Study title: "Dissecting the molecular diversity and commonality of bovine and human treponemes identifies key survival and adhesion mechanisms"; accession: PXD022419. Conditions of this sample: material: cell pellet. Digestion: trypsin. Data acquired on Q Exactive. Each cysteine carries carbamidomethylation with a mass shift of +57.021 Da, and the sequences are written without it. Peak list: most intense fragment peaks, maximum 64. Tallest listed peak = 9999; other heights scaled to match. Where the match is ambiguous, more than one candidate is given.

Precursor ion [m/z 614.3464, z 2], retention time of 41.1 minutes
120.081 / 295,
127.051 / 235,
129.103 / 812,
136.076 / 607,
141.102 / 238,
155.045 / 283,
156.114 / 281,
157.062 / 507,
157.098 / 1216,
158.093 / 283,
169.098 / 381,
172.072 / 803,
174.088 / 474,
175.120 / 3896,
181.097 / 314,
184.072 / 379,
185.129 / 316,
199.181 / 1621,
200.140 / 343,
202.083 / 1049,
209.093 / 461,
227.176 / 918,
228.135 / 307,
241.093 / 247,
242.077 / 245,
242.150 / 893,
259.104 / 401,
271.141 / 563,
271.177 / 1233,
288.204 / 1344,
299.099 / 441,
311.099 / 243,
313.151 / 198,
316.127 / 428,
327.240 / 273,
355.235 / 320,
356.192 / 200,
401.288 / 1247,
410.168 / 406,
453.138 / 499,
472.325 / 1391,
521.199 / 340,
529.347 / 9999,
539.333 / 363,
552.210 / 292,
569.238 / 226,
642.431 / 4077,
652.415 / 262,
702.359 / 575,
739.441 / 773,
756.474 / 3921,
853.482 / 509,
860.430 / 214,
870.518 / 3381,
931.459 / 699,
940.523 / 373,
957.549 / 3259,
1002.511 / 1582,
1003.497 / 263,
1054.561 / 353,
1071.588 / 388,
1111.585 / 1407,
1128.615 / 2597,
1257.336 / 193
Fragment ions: y1+ +R (175.120); y2+ +I (288.204); y3+ +I (401.288); y4+ +A (472.325); y5+ +G (529.347); y6+ +L (642.431); y7+ +N (756.474); y8+ +N (870.518); y9+ +S (957.549); y10+ +N (1071.588); y11+ +G (1128.615); b2+ +VG (157.098); b3+ +N (271.141); y1-NH3+ (158.093); y2-NH3+ (271.177); y7-NH3+ (739.441); y9-NH3+ (940.523); y10-NH3+ (1054.561); y11-NH3+ (1111.585); b6-NH3+ (569.238); a2+ (129.103); int GN (172.072); int NS-CO (174.088); int NS-H2O (184.072); int AI (185.129); int II-CO (199.181); int NL-CO (200.140); int NS (202.083); int II (227.176); int NL (228.135); int GNS-H2O (241.093); int LGA (242.150); int GNS (259.104); int NSN (316.127); int LGAI (355.235); int NLGA (356.192)
Best hit: VGNSNNLGAIIR
Estimated probability: 0.99
Other possibilities: -
Chemical formula: C51H90N18O17; Matched intensity: 82%; Bond coverage: 11 of 11; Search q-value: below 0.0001; Protein match: RNA methyltransferase (FUT82_13340, A0A0B7GWY4); Protein positions: 108-119; Neutral mass: 1226.678 Da; Stretches of unproven order: none